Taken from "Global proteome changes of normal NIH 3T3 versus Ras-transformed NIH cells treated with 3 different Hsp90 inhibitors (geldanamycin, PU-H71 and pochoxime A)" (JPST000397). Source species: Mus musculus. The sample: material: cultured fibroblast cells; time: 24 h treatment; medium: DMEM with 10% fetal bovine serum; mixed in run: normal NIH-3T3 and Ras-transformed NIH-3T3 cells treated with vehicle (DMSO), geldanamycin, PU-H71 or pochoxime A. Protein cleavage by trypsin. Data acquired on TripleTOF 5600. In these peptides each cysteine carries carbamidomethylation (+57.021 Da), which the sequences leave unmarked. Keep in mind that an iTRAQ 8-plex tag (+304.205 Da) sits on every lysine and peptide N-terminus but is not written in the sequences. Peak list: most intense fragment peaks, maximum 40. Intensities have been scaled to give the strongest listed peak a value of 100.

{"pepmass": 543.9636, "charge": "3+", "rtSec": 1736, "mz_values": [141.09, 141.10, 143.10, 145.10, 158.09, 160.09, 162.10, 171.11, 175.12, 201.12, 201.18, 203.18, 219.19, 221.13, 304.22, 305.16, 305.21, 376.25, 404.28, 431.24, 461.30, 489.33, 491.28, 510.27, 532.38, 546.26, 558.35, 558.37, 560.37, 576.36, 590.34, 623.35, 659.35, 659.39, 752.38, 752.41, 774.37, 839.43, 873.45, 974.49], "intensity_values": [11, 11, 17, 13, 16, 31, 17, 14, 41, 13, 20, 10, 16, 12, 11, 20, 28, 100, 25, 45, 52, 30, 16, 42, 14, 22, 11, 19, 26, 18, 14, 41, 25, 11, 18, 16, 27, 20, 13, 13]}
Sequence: ALSTNSELSTFR 99%
Modifications: only the fixed ones | Formula: C63[13C]7H116N19[15N]O24 | Theoretical neutral mass: 1628.8677 Da | Precursor error: +0.8 ppm | Source protein: Collectin-12 (Colec12, Q8K4Q8) | Location: 101-112 | Species: Mus musculus | Neutral mass: 1628.869 Da | Order not shown by the fragments: T4-N5, S9-F11
Annotation: 158.09 -> y1-NH3; 175.12 -> y1; 305.16 -> y2-NH3; 305.21 -> cleaved tag; 376.25 -> b1; 489.33 -> b2; 510.27 -> y4; 558.35 -> b3-H2O; 576.36 -> b3; 623.35 -> y5; 659.39 -> b4-H2O; 752.38 -> y6; 839.43 -> y7